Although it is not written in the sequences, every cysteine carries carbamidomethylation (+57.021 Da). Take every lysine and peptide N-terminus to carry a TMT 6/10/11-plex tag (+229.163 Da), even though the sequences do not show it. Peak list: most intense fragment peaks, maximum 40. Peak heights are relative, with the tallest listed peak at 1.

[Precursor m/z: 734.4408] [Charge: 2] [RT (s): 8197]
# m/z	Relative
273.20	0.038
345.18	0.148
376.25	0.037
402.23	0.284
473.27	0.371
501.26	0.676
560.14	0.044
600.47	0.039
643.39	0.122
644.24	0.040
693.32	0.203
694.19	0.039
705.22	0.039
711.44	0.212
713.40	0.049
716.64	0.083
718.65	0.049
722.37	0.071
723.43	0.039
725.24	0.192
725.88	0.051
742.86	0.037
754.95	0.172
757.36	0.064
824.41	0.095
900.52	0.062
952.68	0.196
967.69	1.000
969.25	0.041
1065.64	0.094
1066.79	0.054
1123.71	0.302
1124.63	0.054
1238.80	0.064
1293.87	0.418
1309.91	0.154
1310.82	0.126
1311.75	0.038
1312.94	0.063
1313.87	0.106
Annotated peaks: 757.36 -> y6 | 967.69 -> y8 +PL | 1123.71 -> y10 +GV | 345.18 -> b1 +D | 402.23 -> b2 +G | 501.26 -> b3 +V | 711.44 -> b5 +PL | 824.41 -> b6 +L | 952.68 -> b7 +Q | 1065.64 -> b8 +I | 1293.87 -> b10 +ID | 273.20 -> y2-NH3 | 693.32 -> b5-H2O | 473.27 -> a3 | 725.24 -> p-H2O²⁺ | 694.19 -> b5-H2O 13C | 1124.63 -> y10 13C
Rank 1: DGVPLLQIIDR (very strong, 99%)
Modified residues: only the fixed ones
Formula: C63[13C]4H115N16[15N]O19
Calculated monoisotopic mass: 1466.8660 Da
Precursor mass error: +0.7 ppm
Share of listed intensity explained: 73%
Bonds covered: 8 of 10
Protein match: Peptidyl-Asp metallopeptidase (PAPYR_9200, A0ABQ8U8Y9)
Species: Paratrimastix pyriformis
Order not shown by the fragments: P4-L5, I9-D10

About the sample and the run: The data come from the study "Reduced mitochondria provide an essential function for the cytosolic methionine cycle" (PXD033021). The sample derives from Paratrimastix pyriformis. Sample conditions: material: cells; tmt channels: differential centrifugation subcellular fractions (LOPIT). The digestion used trypsin. Measured on Orbitrap Fusion (CID). Fragment tolerance: 0.5 m/z.